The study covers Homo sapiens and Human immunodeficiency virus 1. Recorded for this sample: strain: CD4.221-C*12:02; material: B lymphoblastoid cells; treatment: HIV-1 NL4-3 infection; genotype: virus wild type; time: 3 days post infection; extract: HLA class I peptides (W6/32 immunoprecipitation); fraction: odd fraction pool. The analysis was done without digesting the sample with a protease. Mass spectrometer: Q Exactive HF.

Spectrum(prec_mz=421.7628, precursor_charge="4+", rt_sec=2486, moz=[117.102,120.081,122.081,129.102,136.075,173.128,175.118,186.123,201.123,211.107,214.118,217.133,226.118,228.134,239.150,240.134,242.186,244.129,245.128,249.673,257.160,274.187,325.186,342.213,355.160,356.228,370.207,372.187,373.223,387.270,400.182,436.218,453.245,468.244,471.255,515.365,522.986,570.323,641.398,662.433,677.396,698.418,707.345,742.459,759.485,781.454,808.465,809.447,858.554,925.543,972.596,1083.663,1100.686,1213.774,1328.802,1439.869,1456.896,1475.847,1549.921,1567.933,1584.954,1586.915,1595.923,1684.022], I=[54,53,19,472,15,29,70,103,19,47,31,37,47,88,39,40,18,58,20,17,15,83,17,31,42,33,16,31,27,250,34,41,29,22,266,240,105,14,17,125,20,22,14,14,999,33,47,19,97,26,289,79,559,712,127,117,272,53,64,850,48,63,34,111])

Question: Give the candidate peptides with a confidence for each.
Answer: VQKDIKNVPFKIVR, 99%

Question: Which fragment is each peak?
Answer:
ion	m/z
y6	759.485
y13-NH3	1567.933
y10	1213.774
y9	1100.686
y8	972.596
y12	1456.896
b4	471.255
y3	387.270
y4	515.365
y11	1328.802
y5	662.433
y12-NH3	1439.869
p	1684.022
int NV-CO	186.123
y7	858.554
b2	228.134
y2	274.187
y9-NH3	1083.663
y1	175.118
int KD	244.129
imm(F)	120.081
y13	1584.954
b2-NH3	211.107
b7-H2O	808.465
int PF-CO	217.133
b3	356.228
int NV	214.118
int QKD	372.187
int KNV	342.213
b4-H2O	453.245
int PFK	373.223
b8	925.543
int PF	245.128
b7-NH3	809.447
int IK	242.186
y4-NH3^2	249.673
y2-NH3	257.160
y6-NH3	742.459

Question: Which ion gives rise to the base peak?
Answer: m/z 759.485 is labelled y6, which refers to the last 6 residues (PFKIVR), charge 1+.

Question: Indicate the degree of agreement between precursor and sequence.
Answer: +1.5 ppm, based on a calculated m/z of 421.7622.